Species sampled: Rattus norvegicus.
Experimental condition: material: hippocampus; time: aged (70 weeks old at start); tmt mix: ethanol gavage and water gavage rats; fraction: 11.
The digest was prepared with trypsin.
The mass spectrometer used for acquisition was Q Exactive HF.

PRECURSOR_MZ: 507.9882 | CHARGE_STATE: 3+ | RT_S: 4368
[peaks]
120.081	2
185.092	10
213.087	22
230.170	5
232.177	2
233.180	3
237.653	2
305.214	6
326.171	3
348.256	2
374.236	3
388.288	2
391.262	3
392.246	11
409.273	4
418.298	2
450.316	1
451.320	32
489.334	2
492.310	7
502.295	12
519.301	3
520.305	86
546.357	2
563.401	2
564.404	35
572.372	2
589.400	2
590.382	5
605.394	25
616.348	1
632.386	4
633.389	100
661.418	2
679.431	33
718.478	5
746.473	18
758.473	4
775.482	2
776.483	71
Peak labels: [(451.320, "y1 +K[+304.2071]"), (564.404, "y2 +L"), (679.431, "y3 +D"), (776.483, "y4 +P"), (392.246, "b1 +[+304.2071]-S"), (520.305, "b2 +Q"), (633.389, "b3 +L"), (746.473, "b4 +I"), (661.418, "y3-H2O"), (758.473, "y4-H2O"), (502.295, "b2-H2O"), (492.310, "a2"), (605.394, "a3"), (718.478, "a4"), (185.092, "PD-CO internal"), (213.087, "PD internal"), (326.171, "IPD internal"), (305.214, "intact tag")]
Ranked matches: {"[+304.2071]-SQLIPDLK[+304.2071]": 0.99}
Molecular formula: C57[13C]14H122N12[15N]4O19
Precursor error: +0.3 ppm
Share of listed intensity explained: 90%